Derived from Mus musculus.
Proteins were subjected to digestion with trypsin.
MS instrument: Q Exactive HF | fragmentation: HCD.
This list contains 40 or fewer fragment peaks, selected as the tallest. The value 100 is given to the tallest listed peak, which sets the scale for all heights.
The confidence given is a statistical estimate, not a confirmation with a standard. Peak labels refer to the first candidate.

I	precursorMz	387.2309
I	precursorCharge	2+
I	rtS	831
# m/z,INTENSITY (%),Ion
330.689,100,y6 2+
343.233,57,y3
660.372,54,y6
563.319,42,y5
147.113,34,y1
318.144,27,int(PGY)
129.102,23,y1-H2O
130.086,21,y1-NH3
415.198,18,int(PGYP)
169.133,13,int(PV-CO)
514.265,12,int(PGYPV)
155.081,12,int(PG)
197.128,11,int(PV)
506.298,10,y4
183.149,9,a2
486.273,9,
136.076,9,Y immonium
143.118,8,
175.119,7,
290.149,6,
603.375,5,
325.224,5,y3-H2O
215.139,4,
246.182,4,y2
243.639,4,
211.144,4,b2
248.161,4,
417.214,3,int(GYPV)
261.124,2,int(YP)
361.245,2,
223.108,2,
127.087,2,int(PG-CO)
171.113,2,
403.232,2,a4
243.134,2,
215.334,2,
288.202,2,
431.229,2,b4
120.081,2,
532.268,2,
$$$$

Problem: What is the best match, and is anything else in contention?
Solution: LPGYPVK (almost certain, 99%)

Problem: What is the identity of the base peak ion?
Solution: m/z: 330.689 | Ion: y6 2+ | Description: the last 6 residues (PGYPVK), charge 2+

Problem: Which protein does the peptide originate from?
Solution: Progranulin (Grn, P28798), residues 272 to 278.

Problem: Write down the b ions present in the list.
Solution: b2 and b4.

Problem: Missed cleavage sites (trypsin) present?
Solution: No.